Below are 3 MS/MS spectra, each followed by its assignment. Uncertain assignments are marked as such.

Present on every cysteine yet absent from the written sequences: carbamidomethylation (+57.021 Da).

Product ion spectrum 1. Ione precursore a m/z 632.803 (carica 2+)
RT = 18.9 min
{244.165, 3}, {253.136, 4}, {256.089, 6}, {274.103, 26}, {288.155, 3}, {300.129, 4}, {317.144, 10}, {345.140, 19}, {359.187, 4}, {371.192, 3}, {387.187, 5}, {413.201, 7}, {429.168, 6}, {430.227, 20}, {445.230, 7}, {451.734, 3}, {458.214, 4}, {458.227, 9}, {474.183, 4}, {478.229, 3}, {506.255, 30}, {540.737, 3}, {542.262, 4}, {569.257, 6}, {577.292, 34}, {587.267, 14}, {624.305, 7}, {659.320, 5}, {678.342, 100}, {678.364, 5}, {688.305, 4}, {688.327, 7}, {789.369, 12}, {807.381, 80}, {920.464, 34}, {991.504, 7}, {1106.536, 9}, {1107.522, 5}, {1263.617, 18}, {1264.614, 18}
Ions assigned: 506.255 (y4), 577.292 (y5), 678.342 (y6), 807.381 (y7), 920.464 (y8), 991.504 (y9), 1106.536 (y10), 274.103 (b3), 345.140 (b4), 458.227 (b5), 587.267 (b6), 688.305 (b7), 789.369 (y7-H2O), 451.734 (y8-H2O²⁺), 256.089 (b3-H2O), 569.257 (b6-H2O), 317.144 (a4), 430.227 (a5), 387.187 (internal SDAL)
ID: ASDALETAETTR, 99%
Elemental formula: C50H85N15O23 | Intensity explained: 77% | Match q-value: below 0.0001

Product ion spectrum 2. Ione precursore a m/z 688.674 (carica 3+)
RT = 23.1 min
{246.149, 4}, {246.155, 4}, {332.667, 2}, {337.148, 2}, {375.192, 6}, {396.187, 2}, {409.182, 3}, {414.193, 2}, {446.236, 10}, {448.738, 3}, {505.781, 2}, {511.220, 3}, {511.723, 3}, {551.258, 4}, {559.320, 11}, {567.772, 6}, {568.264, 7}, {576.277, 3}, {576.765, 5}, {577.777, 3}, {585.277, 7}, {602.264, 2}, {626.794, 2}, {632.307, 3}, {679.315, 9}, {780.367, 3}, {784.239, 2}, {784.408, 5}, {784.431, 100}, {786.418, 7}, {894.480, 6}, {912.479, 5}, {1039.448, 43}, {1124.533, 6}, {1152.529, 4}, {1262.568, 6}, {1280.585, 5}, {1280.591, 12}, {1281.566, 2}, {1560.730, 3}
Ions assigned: 246.155 (y2), 446.236 (y4), 559.320 (y5), 784.431 (y7), 912.479 (y8), 409.182 (b4), 551.258 (b6), 679.315 (b7), 780.367 (b8), 1039.448 (b11), 1152.529 (b12), 576.765 (b12²⁺), 1280.585 (b13), 894.480 (y8-H2O), 511.220 (b11-H2O²⁺), 1262.568 (b13-H2O), 1124.533 (a12), 511.723 (b11-H2O²⁺ iso1)
ID: EAHAAAQTSGDLQPQLAEAR, 99%
Elemental formula: C85H138N28O32 | Intensity explained: 72% | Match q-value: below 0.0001

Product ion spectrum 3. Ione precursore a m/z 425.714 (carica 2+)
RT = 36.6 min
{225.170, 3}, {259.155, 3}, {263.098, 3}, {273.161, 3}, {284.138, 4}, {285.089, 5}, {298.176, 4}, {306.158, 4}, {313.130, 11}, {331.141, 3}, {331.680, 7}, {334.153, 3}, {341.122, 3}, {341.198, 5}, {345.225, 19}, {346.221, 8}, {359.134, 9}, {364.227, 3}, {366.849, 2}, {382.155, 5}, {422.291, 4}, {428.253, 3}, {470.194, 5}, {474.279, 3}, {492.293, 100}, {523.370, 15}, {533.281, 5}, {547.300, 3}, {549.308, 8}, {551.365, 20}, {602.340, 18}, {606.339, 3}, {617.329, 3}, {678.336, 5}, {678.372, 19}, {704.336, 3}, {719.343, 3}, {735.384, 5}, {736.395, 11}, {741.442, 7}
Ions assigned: 345.225 (y3), 492.293 (y4), 549.308 (y5), 359.134 (b3), 474.279 (y4-H2O), 341.122 (b3-H2O), 331.141 (a3)
ID: WDGFVAR, 75% or none of these, 25%

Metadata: Sample organism: Caulobacter vibrioides NA1000. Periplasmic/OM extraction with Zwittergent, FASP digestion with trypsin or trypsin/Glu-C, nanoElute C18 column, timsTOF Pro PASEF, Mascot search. The proteins underwent trypsin digestion. For these measurements the instrument was timsTOF Pro.